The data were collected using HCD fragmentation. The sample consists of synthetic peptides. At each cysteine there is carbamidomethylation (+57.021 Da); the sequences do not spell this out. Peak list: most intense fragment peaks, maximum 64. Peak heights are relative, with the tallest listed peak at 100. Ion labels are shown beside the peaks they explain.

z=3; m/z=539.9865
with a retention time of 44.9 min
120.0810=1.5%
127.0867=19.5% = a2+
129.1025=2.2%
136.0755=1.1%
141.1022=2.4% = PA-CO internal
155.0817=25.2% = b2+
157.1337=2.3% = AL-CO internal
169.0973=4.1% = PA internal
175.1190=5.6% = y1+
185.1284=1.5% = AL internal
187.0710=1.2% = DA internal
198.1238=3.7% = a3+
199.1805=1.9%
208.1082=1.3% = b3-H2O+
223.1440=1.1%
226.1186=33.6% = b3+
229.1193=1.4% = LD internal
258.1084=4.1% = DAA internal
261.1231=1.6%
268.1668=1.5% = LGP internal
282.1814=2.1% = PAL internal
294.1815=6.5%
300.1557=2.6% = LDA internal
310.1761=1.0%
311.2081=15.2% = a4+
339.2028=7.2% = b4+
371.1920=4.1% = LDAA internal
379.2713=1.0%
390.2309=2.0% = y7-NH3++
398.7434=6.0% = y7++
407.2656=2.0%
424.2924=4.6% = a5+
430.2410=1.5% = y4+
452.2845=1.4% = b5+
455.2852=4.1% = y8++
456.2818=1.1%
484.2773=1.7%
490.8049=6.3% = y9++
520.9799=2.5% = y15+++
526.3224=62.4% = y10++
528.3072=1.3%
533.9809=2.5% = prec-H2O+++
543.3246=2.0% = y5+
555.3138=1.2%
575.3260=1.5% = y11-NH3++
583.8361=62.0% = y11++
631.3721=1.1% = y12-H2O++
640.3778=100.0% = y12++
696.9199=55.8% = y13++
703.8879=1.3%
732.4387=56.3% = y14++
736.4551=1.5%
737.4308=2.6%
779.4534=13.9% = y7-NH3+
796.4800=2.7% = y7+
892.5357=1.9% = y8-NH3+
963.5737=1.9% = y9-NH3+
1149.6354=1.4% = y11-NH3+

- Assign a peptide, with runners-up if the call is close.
    GPALLDAAIPRLGPTR | firm